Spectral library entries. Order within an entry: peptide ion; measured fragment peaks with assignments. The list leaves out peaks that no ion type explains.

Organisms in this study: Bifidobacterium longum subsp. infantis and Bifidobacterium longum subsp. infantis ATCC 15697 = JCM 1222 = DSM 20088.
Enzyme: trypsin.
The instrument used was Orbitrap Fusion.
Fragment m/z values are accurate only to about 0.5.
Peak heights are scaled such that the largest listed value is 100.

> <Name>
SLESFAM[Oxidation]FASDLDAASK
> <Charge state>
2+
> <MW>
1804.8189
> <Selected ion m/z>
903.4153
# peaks
Mz = 806.4; y = 100; id = y8
Mz = 877.4; y = 87; id = y9
Mz = 1242.6; y = 83; id = y12
Mz = 1243.6; y = 53; id = y12 isotope
Mz = 1024.6; y = 51; id = y10
Mz = 1171.6; y = 48; id = y11
Mz = 1501.6; y = 45; id = b14
Mz = 719.4; y = 38; id = y7
Mz = 1476.7; y = 34; id = y14
Mz = 376.3; y = 31; id = y4
Mz = 1572.7; y = 29; id = b15
Mz = 1389.7; y = 27; id = y13
Mz = 1430.6; y = 27; id = b13
Mz = 803.4; y = 27; id = y15++
Mz = 982.5; y = 26; id = b9-H2O
Mz = 1172.5; y = 23; id = y11 isotope
Mz = 1573.7; y = 21; id = b15 isotope
Mz = 1502.7; y = 21; id = b14 isotope
Mz = 1297.6; y = 20; id = b12-H2O
Mz = 1000.5; y = 20; id = b9
Mz = 491.3; y = 19; id = y5
Mz = 546.3; y = 18; id = b5-H2O
Mz = 738.9; y = 18; id = y14++
Mz = 1431.8; y = 17; id = b13 isotope
Mz = 1315.6; y = 17; id = b12
Mz = 894.5; y = 17; id = p-H2O++
Mz = 782.3; y = 16; id = b7
Mz = 983.4; y = 16; id = b9-H2O isotope
Mz = 604.3; y = 15; id = y6
Mz = 1025.5; y = 15; id = y10 isotope
Mz = 617.3; y = 14; id = b6-H2O
Mz = 929.5; y = 13; id = b8
Mz = 1087.5; y = 13; id = b10
Mz = 1483.8; y = 13; id = b14-H2O
Mz = 1316.7; y = 13; id = b12 isotope
Mz = 1477.8; y = 12; id = y14 isotope
Mz = 1001.5; y = 10; id = b9 isotope
Mz = 1659.8; y = 10; id = b16
Mz = 1390.7; y = 10; id = y13 isotope
Mz = 911.4; y = 10; id = b8-H2O
Confidence in the match: very strong

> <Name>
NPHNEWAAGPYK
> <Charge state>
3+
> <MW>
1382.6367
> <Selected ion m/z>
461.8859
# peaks
Mz = 535.3; y = 100; id = y5
Mz = 425.2; y = 85; id = b7++
Mz = 606.4; y = 62; id = y6
Mz = 389.7; y = 58; id = b6++
Mz = 536.3; y = 28; id = y5 isotope
Mz = 607.4; y = 20; id = y6 isotope
Mz = 407.2; y = 14; id = y3
Mz = 592.3; y = 14; id = b5
Mz = 268.1; y = 11; id = y5++
Mz = 778.4; y = 10; id = b6
Mz = 303.7; y = 10; id = y6++
Mz = 396.7; y = 10; id = y7++
Mz = 489.2; y = 9; id = b9++
Mz = 849.4; y = 9; id = b7
Mz = 586.8; y = 8; id = y10++
Mz = 619.3; y = 7; id = b11++
Mz = 447.2; y = 6; id = y4-NH3
Mz = 635.3; y = 6; id = y11++
Mz = 792.4; y = 5; id = y7
Mz = 408.3; y = 4; id = y3 isotope
Mz = 593.3; y = 3; id = b5 isotope
Mz = 159.1; y = 3; id = immonium W
Mz = 779.4; y = 3; id = b6 isotope
Mz = 850.4; y = 3; id = b7 isotope
Confidence in the match: very strong